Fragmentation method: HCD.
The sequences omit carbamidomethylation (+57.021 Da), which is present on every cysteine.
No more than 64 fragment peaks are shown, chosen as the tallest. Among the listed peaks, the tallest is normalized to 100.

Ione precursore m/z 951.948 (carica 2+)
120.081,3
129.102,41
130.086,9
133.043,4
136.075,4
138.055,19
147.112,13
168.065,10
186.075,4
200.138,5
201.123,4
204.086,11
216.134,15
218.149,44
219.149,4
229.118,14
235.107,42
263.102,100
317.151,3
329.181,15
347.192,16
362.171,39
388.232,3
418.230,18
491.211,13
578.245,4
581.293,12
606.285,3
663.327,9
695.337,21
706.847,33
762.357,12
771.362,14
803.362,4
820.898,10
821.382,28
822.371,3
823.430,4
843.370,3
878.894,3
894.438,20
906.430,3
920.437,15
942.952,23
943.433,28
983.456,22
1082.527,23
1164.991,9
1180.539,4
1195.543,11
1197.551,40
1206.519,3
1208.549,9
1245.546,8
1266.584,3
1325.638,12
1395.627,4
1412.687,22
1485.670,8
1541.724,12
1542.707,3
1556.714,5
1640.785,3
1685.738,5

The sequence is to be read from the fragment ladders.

The precursor is at m/z 951.948, its charge is 2+, and its neutral mass is 1901.881 Da.

The y series is read from the C-terminus and starts from water plus a proton (19.018):
y1 147.112: +128.094 = K
y2 218.149: +71.037 = A
y3 347.192: +129.043 = E
y4 418.230: +71.038 = A
y5 581.293: +163.063 = Y
y6 695.337: +114.044 = N
y7 823.430: +128.093 = K
y8 983.456: +160.026 = C(+57.02)
y9 1082.527: +99.071 = V
y10 1197.551: +115.024 = D
y11 1325.638: +128.087 = K
y12 1412.687: +87.049 = S
y13 1541.724: +129.037 = E
y14 1640.785: +99.061 = V
Mass difference, last y ion to MH+: 262.10 = a mass that would fit D + F

Take a proton (1.007) as the start and read the b series from the N-terminus:
b2 263.102: +262.095 = a mass that would fit D + F, or M + M
b3 362.171: +99.069 = V
b4 491.211: +129.040 = E
b5 578.245: +87.034 = S
b7 821.382: +243.137 = a mass that would fit D + K, or R + S
b8 920.437: +99.055 = V
b10 1208.549: +288.112 = a mass that would fit C(+57.02) + K
b12 1485.670: +277.121 = a mass that would fit N + Y
b13 1556.714: +71.044 = A
b14 1685.738: +129.024 = E
The gap from the last b ion to the whole peptide (MH+, less water) is 199.14, which corresponds to a mass that would fit A + K

Combined: [262.095]VESKDVCKNYAEAK. These steps give only the mass of each gap.

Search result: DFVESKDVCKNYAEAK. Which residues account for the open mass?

Gap 262.095 -> DF (262.095)
Calculated mass 1901.883 Da; observed 1901.881 Da.

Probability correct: 0.99
Annotated peaks:
120.08  immonium F
129.10  y1-H2O
130.09  y1-NH3
133.04  immonium C(cam)
136.08  immonium Y
147.11  y1
200.14  y2-H2O
201.12  y2-NH3
216.13  int SK
218.15  y2
229.12  int VE
235.11  a2
263.10  b2
329.18  y3-H2O
347.19  y3
362.17  b3
418.23  y4
491.21  b4
578.25  b5
581.29  y5
663.33  y11^2
695.34  y6
706.85  y12^2
762.36  y13-H2O^2
771.36  y13^2
803.36  b7-H2O
820.90  y14^2
821.38  b7
823.43  y7
843.37  b14^2
878.89  b15^2
894.44  y15^2
920.44  b8
942.95  p-H2O^2
943.43  p-NH3^2
983.46  y8
1082.53  y9
1180.54  y10-NH3
1197.55  y10
1208.55  b10
1325.64  y11
1412.69  y12
1485.67  b12
1541.72  y13
1556.71  b13
1640.79  y14
1685.74  b14